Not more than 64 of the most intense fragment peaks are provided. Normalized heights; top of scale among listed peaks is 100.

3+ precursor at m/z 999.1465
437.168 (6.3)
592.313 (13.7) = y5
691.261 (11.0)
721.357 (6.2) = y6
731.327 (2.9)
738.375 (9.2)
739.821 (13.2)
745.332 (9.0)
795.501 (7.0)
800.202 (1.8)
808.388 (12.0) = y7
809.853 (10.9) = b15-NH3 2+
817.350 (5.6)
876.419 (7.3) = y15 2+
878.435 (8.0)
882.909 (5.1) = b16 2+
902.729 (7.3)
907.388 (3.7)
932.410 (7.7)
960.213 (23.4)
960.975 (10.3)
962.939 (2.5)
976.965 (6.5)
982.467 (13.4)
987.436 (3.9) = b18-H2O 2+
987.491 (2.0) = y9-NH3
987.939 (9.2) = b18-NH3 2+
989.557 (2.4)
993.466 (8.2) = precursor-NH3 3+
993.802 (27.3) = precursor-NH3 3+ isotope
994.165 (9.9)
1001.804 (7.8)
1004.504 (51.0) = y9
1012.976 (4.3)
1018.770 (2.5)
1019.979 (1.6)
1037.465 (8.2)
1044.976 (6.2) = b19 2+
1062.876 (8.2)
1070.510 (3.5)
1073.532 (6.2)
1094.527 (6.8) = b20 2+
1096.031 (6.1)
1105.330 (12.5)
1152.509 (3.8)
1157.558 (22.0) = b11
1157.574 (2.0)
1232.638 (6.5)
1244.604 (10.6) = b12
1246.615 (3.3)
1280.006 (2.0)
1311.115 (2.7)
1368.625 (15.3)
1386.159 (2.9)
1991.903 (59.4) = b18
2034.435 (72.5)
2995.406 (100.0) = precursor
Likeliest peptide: IIDGDKQANMASYNNENLPVSETMVNK
Confidence: probable
Alternatives: nothing close
PTMs: none | Elemental formula: C125H203N35O46S2 | Mass error: +3.8 ppm | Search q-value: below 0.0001 | Protein's organism: Flavobacterium johnsoniae | Residues the ladder does not order: I1-A11, Y13-E16, N17-L18, T23-K27

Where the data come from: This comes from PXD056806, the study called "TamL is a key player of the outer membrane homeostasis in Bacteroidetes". The sample material stems from Flavobacterium johnsoniae. Recorded for this sample: medium: CYE medium. Digestion: trypsin. The peptides were measured on timsTOF Pro.